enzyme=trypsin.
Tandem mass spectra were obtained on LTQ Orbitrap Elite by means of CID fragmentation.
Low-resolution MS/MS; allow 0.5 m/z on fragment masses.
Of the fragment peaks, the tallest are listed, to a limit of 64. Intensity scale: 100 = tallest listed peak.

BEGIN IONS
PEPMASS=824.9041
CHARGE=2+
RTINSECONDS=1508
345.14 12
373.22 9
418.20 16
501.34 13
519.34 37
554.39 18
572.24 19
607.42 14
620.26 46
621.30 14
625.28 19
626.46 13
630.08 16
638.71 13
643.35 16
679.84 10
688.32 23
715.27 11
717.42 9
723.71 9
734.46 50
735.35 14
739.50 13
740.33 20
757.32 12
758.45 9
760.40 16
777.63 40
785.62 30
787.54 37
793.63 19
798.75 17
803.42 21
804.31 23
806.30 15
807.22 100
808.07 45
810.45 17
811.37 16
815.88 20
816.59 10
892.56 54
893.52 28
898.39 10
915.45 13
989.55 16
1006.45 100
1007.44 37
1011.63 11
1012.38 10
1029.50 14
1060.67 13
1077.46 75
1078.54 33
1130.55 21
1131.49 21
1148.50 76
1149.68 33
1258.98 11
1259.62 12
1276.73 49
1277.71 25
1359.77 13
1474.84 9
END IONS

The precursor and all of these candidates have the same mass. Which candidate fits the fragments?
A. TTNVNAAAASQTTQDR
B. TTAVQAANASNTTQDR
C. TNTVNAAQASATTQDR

B fits best.

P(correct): 0.99
Marked peaks: {"345.14": "a4", "373.22": "b4", "418.20": "y3", "501.34": "b5", "519.34": "y4", "554.39": "b6-H2O", "572.24": "b6", "620.26": "y5", "621.30": "y5 isotope", "625.28": "b7-H2O", "638.71": "y12++", "643.35": "b7", "688.32": "y13++", "734.46": "y6", "735.35": "y6 isotope", "740.33": "b8-NH3", "757.32": "b8", "803.42": "y7-H2O", "804.31": "y7-NH3", "810.45": "b9-H2O", "815.88": "precursor-H2O++", "892.56": "y8", "893.52": "y8 isotope", "898.39": "b10-NH3", "915.45": "b10", "1006.45": "y9", "1007.44": "y9 isotope", "1012.38": "b11-NH3", "1029.50": "b11", "1077.46": "y10", "1078.54": "y10 isotope", "1130.55": "b12", "1131.49": "y11-NH3", "1148.50": "y11", "1149.68": "y11 isotope", "1276.73": "y12", "1277.71": "y12 isotope", "1359.77": "b14"}